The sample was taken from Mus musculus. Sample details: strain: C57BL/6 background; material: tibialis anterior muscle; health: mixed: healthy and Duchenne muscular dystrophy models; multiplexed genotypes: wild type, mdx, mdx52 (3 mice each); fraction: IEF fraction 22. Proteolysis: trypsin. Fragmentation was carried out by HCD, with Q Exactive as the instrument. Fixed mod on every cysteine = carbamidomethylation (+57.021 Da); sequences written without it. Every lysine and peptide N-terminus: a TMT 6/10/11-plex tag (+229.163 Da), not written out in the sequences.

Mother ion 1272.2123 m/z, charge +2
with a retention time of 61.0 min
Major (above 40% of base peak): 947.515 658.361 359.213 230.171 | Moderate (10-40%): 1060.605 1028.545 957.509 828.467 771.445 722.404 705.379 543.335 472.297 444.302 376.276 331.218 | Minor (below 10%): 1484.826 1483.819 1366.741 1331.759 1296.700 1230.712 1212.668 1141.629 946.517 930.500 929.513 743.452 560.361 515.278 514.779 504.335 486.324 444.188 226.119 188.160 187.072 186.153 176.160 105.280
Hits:
1. EIADLGEALATAVIPQW[+31.9898]QK (confidence 90%)
Chemical formula: C109[13C]8H189N25[15N]2O35
Monoisotopic mass: 2542.4048 Da
Precursor error: +2.0 ppm
Explained intensity: 94%
Bonds covered: 16 of 18
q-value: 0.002
Source protein: Alanine--tRNA ligase, cytoplasmic (Aars1, Q8BGQ7)
Location: 794-812
Taxon: Mus musculus
Observed mass: 2542.410 Da
Order taken from the database: A12-V13, P15-Q16
Fragment assignments: 187.072 int AD, 226.119 int PQ, 230.171 intact tag, 331.218 a1, 359.213 b1, 376.276 y1, 444.188 int PQW[+31.9898], 444.302 a2, 472.297 b2, 486.324 y2-H2O, 504.335 y2, 543.335 b3, 658.361 b4, 705.379 y3-NH3, 722.404 y3, 743.452 a5, 771.445 b5, 828.467 b6, 929.513 a7, 947.515 y5, 957.509 b7, 1028.545 b8, 1060.605 y6, 1141.629 b9, 1212.668 b10, 1230.712 y8, 1331.759 y9, 1366.741 b12-H2O, 1483.819 b13, 1484.826 b13 isotope